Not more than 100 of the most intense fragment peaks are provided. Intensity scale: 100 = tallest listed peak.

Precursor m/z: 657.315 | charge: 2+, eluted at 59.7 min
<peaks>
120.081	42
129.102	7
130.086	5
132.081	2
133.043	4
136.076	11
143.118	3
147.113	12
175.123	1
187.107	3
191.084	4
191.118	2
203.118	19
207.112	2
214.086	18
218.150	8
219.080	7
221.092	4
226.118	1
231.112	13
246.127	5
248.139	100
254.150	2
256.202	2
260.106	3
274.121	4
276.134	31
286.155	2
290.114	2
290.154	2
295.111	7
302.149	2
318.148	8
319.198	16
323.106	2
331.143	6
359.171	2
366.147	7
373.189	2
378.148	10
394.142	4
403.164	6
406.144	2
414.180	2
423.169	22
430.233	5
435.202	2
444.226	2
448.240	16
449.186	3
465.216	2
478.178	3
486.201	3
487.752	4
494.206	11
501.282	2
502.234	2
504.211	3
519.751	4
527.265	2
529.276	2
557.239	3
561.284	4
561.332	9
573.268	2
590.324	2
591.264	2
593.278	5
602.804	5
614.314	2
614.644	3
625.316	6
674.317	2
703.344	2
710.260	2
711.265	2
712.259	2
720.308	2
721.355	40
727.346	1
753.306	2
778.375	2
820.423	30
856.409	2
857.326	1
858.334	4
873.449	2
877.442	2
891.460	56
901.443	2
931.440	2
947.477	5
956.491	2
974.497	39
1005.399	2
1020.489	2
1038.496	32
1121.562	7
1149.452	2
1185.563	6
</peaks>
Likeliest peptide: [Carbamidomethyl]-AFM[Oxidation]AVC[Carbamidomethyl]IETAK
Reliability: 80%
Neutral mass: 1312.615 Da
Explained peaks: 120.081: imm F, 129.102: y1-H2O, 130.086: y1-NH3, 133.043: imm C(cam), 147.113: y1, 191.084: M[Oxidation]A-CO internal, 218.150: y2, 219.080: M[Oxidation]A internal, 246.127: C[Carbamidomethyl]I-CO internal, 248.139: a2, 260.106: VC[Carbamidomethyl] internal, 274.121: C[Carbamidomethyl]I internal, 276.134: b2, 295.111: FM[Oxidation] internal, 318.148: M[Oxidation]AV internal, 319.198: y3, 331.143: AVC[Carbamidomethyl] internal, 359.171: b3-CH4SO, 366.147: FM[Oxidation]A internal, 373.189: VC[Carbamidomethyl]I internal, 403.164: C[Carbamidomethyl]IE internal, 423.169: b3, 430.233: y4-H2O, 444.226: AVC[Carbamidomethyl]I internal, 448.240: y4, 465.216: FM[Oxidation]AV internal, 478.178: M[Oxidation]AVC[Carbamidomethyl] internal, 487.752: y9-CH4SO 2+, 494.206: b4, 502.234: VC[Carbamidomethyl]IE internal, 504.211: C[Carbamidomethyl]IET internal, 519.751: y9 2+, 529.276: b5-CH4SO, 593.278: b5, 625.316: parent-CH4SO 2+, 703.344: y6-H2O, 721.355: y6, 753.306: b6, 820.423: y7, 873.449: y8-H2O, 891.460: y8, 931.440: b8-CH4SO, 974.497: y9-CH4SO, 1020.489: y9-H2O, 1038.496: y9, 1121.562: y10-CH4SO, 1185.563: y10

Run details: Protease: trypsin. The spectra come from Orbitrap Exploris 480, and fragmentation was by HCD.